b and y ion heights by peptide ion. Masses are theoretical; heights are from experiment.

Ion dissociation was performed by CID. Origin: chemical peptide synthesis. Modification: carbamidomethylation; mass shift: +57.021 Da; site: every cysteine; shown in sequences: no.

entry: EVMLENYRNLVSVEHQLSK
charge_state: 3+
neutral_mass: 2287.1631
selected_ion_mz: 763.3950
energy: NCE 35
  m/z (Th)      I [%]        Ion
================================
   229.118          3         b2
   234.145          2         y2
   306.677          3       y5++
   347.229          3         y3
   360.159          7         b3
   371.198          1       y6++
   420.732          4       y7++
   464.248         20       y8++
   473.243          3         b4
   475.287          8         y4
   513.783          7       y9++
   518.250          3       b8++
   570.325          3      y10++
   575.271         15       b9++
   602.285          5         b5
   612.346         26         y5
   627.346          2      y11++
   631.814         34      b10++
   681.348         13      b11++
   705.397          9      y12++
   716.328         15         b6
   724.864          5      b12++
   741.389         30         y6
   786.928          8      y13++
   838.919          1      b14++
   840.457         18         y7
   843.950         31      y14++
   879.392          1         b7
   907.449          8      b15++
   908.471         61      y15++
   927.489        100         y8
  1026.558         29         y9
  1028.020         26      b17++
  1035.493          2         b8
  1080.068          3      y18++
  1139.642          1        y10
  1149.536          9         b9
  1253.685          2        y11
  1262.620          8        b10
  1361.688          7        b11
  1448.720          2        b12
  1547.789          1        b13
  1813.890          1        b15

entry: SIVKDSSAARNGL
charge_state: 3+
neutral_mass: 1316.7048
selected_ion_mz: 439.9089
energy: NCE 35
  m/z (Th)      I [%]        Ion
================================
   132.102          1         y1
   189.123          1         y2
   201.123         17         b2
   230.137          1       y4++
   265.656          3       y5++
   272.160          1       b5++
   300.192          2         b3
   301.174          7       y6++
   303.166          1         y3
   315.676          1       b6++
   344.690          2       y7++
   359.193          4       b7++
   388.206          1       y8++
   394.711          5       b8++
   428.287         20         b4
   430.230          4       b9++
   459.267          5         y4
   508.280          4      b10++
   509.767          4      y10++
   530.305         17         y5
   543.314          1         b5
   559.302        100      y11++
   565.302          2      b11++
   593.812         13      b12++
   601.342          7         y6
   615.844          1      y12++
   630.346          1         b6
   688.374          1         y7
   717.378          5         b7
   775.406          1         y8
   788.415          2         b8
   859.452          1         b9
   890.433          1         y9

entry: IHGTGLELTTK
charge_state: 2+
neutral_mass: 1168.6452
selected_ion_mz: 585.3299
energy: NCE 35
  m/z (Th)      I [%]        Ion
================================
   248.160          1         y2
   251.150         32         b2
   290.166          1       b6++
   296.171          1       y5++
   308.172          3         b3
   349.208          2         y3
   381.224          1       y7++
   409.219          2         b4
   411.229          1       b8++
   431.748          1       y8++
   461.753          1       b9++
   462.292          4         y4
   466.241          1         b5
   512.277          1      b10++
   528.788         42      y10++
   579.325          1         b6
   591.335          1         y5
   704.419          2         y6
   708.367          3         b7
   761.440          6         y7
   821.452          2         b8
   862.488          6         y8
   919.509        100         y9
   922.499          2         b9
  1023.547          2        b10
  1056.568          1        y10

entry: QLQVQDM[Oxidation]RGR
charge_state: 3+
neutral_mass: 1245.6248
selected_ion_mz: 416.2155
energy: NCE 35
  m/z (Th)      I [%]        Ion
================================
   175.119          1         y1
   194.624          1       y3++
   232.140          1         y2
   242.150          3         b2
   268.142         51       y4++
   325.656         33       y5++
   370.208          1         b3
   388.242          1         y3
   389.685        100       y6++
   439.219         61       y7++
   469.277          1         b4
   503.248         32       y8++
   535.277          1         y4
   536.764          2       b9++
   559.790          4       y9++
   597.336          1         b5
   650.304          1         y5
   712.362          2         b6
   778.362          1         y6

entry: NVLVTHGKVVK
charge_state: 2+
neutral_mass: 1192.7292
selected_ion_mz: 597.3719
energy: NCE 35
  m/z (Th)      I [%]        Ion
================================
   214.119         17         b2
   246.181          6         y2
   327.203         45         b3
   334.216          1       y6++
   345.250          7         y3
   361.203          1       b7++
   384.740          7       y7++
   425.251          3       b8++
   426.271         10         b4
   434.274          7       y8++
   473.345          5         y4
   474.785          9       b9++
   490.816        100       y9++
   524.319          5      b10++
   527.319          6         b5
   530.366         23         y5
   540.350         17      y10++
   664.378          6         b6
   667.425         24         y6
   721.399          8         b7
   768.473         82         y7
   849.494         15         b8
   867.541         59         y8
   948.562         10         b9
   980.625         45         y9
  1047.631         39        b10
  1079.693          1        y10

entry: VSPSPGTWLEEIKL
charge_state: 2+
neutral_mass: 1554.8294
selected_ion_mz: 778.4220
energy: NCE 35
  m/z (Th)      I [%]        Ion
================================
   260.197          1         y2
   284.160          1         b3
   371.193          1         b4
   373.281          1         y3
   465.768          1       y7++
   468.245          1         b5
   502.324          1         y4
   516.292          1       y8++
   525.267          1         b6
   593.329          9      y10++
   626.314          1         b7
   631.366          1         y5
   636.845          1      y11++
   685.372        100      y12++
   712.875          1      b13++
   728.888          7      y13++
   744.450          1         y6
   812.394          1         b8
   925.478          1         b9
   930.529          1         y7
  1031.577          1         y8
  1054.520          2        b10
  1088.599          1         y9
  1183.563          1        b11
  1185.651         10        y10
  1272.683          1        y11
  1296.647          3        b12
  1369.736          2        y12
  1424.742          1        b13
  1456.768          1        y13

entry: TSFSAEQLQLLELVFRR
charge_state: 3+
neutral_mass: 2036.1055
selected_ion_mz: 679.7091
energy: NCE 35
  m/z (Th)      I [%]        Ion
================================
   289.182          1       y4++
   331.220          1         y2
   336.155          1         b3
   410.245          1       y6++
   423.187          3         b4
   466.787          1       y7++
   478.288          1         y3
   494.225          2         b5
   523.329          1       y8++
   577.357          1         y4
   587.359          4       y9++
   623.267          3         b6
   643.901          5      y10++
   690.441          1         y5
   707.930         12      y11++
   751.326          1         b7
   772.451         45      y12++
   807.970         46      y13++
   819.484          1         y6
   851.486         87      y14++
   925.020        100      y15++
   932.004          1      b16++
   932.568          1         y7
   968.536          6      y16++
   992.468          1         b9
  1045.652          1         y8
  1173.710          1         y9
  1218.636          1        b11
  1286.794          1        y10
  1347.679          1        b12
  1460.763          1        b13
  1559.832          1        b14

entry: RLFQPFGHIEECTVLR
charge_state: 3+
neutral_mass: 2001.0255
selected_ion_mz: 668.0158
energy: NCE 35
  m/z (Th)      I [%]        Ion
================================
   194.139          1       y3++
   209.134          1       b3++
   270.192          3         b2
   273.163          1       b4++
   288.203          3         y2
   387.271          4         y3
   389.200          4       y6++
   395.224          5       b6++
   417.261          6         b3
   423.735          4       b7++
   453.721          3       y7++
   488.319          7         y4
   492.264         87       b8++
   510.263          8       y8++
   545.319         31         b4
   548.806         22       b9++
   578.793         33       y9++
   607.303         12      y10++
   613.327         30      b10++
   642.372         12         b5
   648.350         22         y5
   677.849          7      b11++
   680.838          2      y11++
   729.364          9      y12++
   777.392         36         y6
   789.441         23         b6
   793.393          6      y13++
   808.388          7      b13++
   846.462         44         b7
   857.922         10      b14++
   866.927          4      y14++
   906.435        100         y7
   914.464         11      b15++
   923.469          9      y15++
   983.521         19         b8
  1019.519         43         y8
  1096.605          1         b9
  1156.578          3         y9
  1213.599          4        y10
  1360.668          1        y11
  1457.721          1        y12
  1585.779          1        y13

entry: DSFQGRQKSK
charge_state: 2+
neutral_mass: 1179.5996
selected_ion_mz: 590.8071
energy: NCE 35
  m/z (Th)      I [%]        Ion
================================
   203.066          1         b2
   234.145         14         y2
   346.162          1       b6++
   350.135          3         b3
   352.214          2       y6++
   362.240          2         y3
   416.243          6       y7++
   474.238          7       b8++
   478.193          7         b4
   489.778         15       y8++
   490.298         14         y4
   517.754         63       b9++
   533.294        100       y9++
   535.215         15         b5
   646.399          5         y5
   691.316         10         b6
   703.421         23         y6
   819.374         10         b7
   831.480          9         y7
   947.469         44         b8
   978.548          2         y8
  1034.501         10         b9
  1065.580          1         y9